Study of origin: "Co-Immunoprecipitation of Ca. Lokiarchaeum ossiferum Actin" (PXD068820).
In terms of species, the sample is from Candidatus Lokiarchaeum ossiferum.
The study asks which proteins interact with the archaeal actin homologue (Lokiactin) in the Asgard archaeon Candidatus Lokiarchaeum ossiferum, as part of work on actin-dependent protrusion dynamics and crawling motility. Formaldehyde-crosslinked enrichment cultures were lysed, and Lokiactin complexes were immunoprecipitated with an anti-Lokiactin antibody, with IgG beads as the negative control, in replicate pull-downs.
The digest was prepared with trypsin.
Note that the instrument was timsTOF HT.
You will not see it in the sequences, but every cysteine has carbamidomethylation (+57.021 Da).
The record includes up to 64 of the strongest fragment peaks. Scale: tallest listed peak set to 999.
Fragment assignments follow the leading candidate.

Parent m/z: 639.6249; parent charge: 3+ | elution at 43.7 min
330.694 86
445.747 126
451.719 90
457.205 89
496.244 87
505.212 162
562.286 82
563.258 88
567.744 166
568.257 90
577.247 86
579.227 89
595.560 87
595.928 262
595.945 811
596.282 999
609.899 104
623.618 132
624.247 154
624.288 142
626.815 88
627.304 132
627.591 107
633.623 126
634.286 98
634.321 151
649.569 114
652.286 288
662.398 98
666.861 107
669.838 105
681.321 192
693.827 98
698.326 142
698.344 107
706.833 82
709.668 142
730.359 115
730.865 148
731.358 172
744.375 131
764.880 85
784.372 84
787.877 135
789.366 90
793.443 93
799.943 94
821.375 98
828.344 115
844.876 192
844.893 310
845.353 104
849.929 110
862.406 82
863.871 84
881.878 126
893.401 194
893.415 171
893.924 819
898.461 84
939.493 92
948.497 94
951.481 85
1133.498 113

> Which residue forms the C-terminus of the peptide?
The residue is lysine (K).

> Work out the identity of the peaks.
451.719  y7++
457.205  NDVQ internal
567.744  b10-H2O++
595.945  y15+++
596.282  y15+++ isotope
624.288  b11-H2O++
633.623  prec-H2O+++
634.286  y5-H2O
652.286  y5
698.326  b12-NH3++
706.833  b12++
730.359  y12++
730.865  y12++ isotope
784.372  b7
787.877  y13++
844.893  y14++
893.415  y15++
1133.498  y9

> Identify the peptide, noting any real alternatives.
MPNDVQVACHLFNEDK
Probability: 99%